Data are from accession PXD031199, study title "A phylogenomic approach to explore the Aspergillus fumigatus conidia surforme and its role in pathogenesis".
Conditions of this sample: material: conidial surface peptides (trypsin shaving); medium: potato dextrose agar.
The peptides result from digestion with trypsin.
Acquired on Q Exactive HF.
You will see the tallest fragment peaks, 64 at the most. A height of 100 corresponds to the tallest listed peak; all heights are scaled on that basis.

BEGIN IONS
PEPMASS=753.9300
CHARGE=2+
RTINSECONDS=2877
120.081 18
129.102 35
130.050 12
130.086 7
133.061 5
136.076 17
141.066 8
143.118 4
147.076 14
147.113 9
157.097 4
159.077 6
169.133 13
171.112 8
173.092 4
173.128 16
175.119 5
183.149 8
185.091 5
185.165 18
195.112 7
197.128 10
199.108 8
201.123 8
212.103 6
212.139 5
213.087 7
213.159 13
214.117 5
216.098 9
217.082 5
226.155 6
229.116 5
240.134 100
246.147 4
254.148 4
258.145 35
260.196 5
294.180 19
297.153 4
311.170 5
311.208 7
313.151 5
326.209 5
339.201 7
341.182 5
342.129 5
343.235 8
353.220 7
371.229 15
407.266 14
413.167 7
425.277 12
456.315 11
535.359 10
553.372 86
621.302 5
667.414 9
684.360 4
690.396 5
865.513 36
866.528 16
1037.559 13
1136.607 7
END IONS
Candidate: GTVLVGDPTNPPVLK
Certainty: almost certain, 99%
Modified residues: none; Chemical formula: C68H115N17O21; Monoisotopic mass: 1505.8453 Da; Explained intensity: 71%; Specificity: one end was not made by the enzyme; Residues whose order the peaks leave open: G1-T2, G6-D7, P8-T9, P12-V13
Peaks accounted for: y1 147.113, y2 260.196, y4 456.315, y5 553.372, y6 667.414, y8 865.513, y10 1037.559, b2 159.077, b3 258.145, b4 371.229, y1-H2O 129.102, y1-NH3 130.086, b2-H2O 141.066, b3-H2O 240.134, b4-H2O 353.220, a4 343.235, internal-VG 157.097, internal-PV-CO 169.133, internal-PT-CO 171.112, internal-TV-CO 173.128, internal-DP-CO 185.091, internal-VL-CO 185.165, internal-PP 195.112, internal-PV 197.128, internal-PT 199.108, internal-TV 201.123, internal-NP 212.103, internal-DP 213.087, internal-VL 213.159, internal-TN 216.098, internal-PPV 294.180, internal-PTN 313.151, internal-PPVL 407.266